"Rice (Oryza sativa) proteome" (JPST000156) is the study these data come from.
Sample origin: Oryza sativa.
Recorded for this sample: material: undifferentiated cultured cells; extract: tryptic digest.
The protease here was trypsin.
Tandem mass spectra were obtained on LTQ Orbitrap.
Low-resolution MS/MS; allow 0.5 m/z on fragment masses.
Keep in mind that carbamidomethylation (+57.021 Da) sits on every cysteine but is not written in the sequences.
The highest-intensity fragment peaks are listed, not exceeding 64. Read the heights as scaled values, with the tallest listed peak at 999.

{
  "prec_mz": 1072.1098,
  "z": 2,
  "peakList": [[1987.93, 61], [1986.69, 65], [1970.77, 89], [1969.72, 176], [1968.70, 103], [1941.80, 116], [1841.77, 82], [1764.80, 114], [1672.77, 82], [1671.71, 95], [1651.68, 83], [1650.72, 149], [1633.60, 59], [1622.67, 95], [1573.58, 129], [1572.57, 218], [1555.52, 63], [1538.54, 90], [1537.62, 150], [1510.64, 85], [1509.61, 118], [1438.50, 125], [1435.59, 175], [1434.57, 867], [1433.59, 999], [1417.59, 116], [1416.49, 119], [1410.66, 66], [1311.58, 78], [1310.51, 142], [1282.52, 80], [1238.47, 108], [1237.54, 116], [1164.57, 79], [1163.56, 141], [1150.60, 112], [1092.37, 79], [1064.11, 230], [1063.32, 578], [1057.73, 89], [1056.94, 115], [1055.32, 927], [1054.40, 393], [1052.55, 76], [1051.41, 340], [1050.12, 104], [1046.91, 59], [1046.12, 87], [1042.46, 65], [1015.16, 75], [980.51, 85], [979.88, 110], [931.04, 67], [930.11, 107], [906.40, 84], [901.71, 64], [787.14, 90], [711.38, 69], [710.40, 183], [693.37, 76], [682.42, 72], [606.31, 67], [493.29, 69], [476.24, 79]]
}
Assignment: NAVGLVRPVSVAFQVINGFR
Chance of being right: 99%
Other possibilities: -
PTMs: none; Calculated mass: 2142.2062 Da; Mass error: -0.5 ppm; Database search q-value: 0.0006; Stretches of unproven order: L5-R7, P8-V9, G18-F19
Interpreted peaks: 1433.59 = y13, 1434.57 = y13 13C, 1063.32 = precursor-H2O(2+), 1051.41 = y9, 710.40 = b7, 1537.62 = b15, 1650.72 = b16, 1310.51 = b13, 1163.56 = b12, 1438.50 = b14, 1416.49 = y13-NH3, 1509.61 = a15, 1237.54 = y11, 1417.59 = y13-NH3 13C, 1764.80 = b17, 1150.60 = y10, 979.88 = y18(2+), 1238.47 = y11 13C, 930.11 = y17(2+), 1968.70 = b19, 1671.71 = y15-NH3, 1538.54 = b15 13C, 980.51 = y8, 906.40 = b9, 1651.68 = b16 13C, 1841.77 = y17-NH3, 1672.77 = y15-NH3 13C, 1282.52 = a13, 1164.57 = b12 13C, 476.24 = y4-NH3, 1092.37 = b11, 1311.58 = b13 13C, 1052.55 = y9 13C, 693.37 = b7-NH3, 1015.16 = y19(2+), 682.42 = a7, 493.29 = y4, 711.38 = b7 13C, 606.31 = y5, 1410.66 = a14, 901.71 = y16(2+), 1633.60 = b16-NH3